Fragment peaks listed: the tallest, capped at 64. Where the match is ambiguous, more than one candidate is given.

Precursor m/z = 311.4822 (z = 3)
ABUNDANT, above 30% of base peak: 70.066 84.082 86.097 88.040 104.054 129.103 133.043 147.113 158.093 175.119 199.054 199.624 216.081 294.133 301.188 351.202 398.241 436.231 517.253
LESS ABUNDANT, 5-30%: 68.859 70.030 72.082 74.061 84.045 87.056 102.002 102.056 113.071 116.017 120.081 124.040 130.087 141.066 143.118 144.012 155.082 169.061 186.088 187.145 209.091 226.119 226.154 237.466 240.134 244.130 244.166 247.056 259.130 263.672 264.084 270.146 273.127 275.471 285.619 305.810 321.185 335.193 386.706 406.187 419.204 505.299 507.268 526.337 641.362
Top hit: C[Carbamidomethyl]MDKPGPK (0.99)
PTMs: carbamidomethylation on C1; Molecular formula: C38H65N11O12S2; Mass error: -0.8 ppm; Cleavages seen: 7 of 7; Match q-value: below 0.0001; Protein match: Mitochondrial import inner membrane translocase subunit Tim8 A (Timm8a1, Q9WVA2); Residues: 47-54; Organism: Mus musculus; Precursor neutral mass: 931.425 Da; Order not shown by the fragments: none
Peak labels: 147.113 y1 +K; 74.061 y1(2+); 244.166 y2 +P; 301.188 y3 +G; 398.241 y4 +P; 199.624 y4(2+); 526.337 y5 +K; 263.672 y5(2+); 641.362 y6 +D; 321.185 y6(2+); 386.706 y7(2+) +M; 129.103 y1-H2O; 130.087 y1-NH3; 226.154 y2-H2O; 133.043 a1; 264.084 a2; 305.810 p-NH3(3+); 70.066 immonium P; 84.082 immonium K-NH3; 88.040 immonium D; 104.054 immonium M

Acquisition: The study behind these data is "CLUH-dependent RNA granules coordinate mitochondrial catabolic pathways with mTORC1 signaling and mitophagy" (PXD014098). The sample originates from Mus musculus. Experimental condition: material: primary hepatocytes; genotype: liver-specific Cluh knockout. The protease used was trypsin. Instrument: Q Exactive; fragmentation: HCD.